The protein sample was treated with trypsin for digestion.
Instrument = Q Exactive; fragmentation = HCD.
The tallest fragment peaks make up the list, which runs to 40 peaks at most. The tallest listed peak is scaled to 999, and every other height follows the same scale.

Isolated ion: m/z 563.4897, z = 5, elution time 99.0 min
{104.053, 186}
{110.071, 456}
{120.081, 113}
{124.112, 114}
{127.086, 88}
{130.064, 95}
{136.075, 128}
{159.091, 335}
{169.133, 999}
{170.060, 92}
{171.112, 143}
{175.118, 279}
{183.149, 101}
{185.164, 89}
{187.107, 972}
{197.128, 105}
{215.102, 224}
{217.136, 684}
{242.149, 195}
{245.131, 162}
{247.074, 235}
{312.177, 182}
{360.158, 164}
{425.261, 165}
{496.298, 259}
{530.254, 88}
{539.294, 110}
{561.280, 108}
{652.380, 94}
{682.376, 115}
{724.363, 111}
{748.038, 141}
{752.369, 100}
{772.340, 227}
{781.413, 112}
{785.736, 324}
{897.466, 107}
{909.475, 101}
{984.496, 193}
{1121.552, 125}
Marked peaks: 175.118 = y1 +R | 312.177 = y2 +H | 425.261 = y3 +I | 496.298 = y4 +A | 682.376 = y5 +W | 897.466 = y7 +NT | 984.496 = y8 +S | 1121.552 = y9 +H | 561.280 = y9++ | 752.369 = y13++ | 748.038 = y20+++ | 785.736 = y21+++ +L | 245.131 = b2 +IM | 360.158 = b3 +D | 724.363 = b14-NH3++ | 217.136 = a2 | 169.133 = internal PV-CO | 171.112 = internal LG | 187.107 = internal DV-CO | 197.128 = internal PV | 215.102 = internal DV | 247.074 = internal MD | 104.053 = immonium M | 110.071 = immonium H | 159.091 = immonium W
Best hit: IMDVLGRPIDEAGPVEHSNTWAIHR
ID confidence: firm
Next best: -
Elemental formula: C123H193N37O37S
Mass error: +1.5 ppm
Matched intensity: 80%
Bonds covered: 13 of 24
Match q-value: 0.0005
Precursor neutral mass: 2812.412 Da
Residues whose order the peaks leave open: I1-M2, G6-A12, G13-E16, N19-T20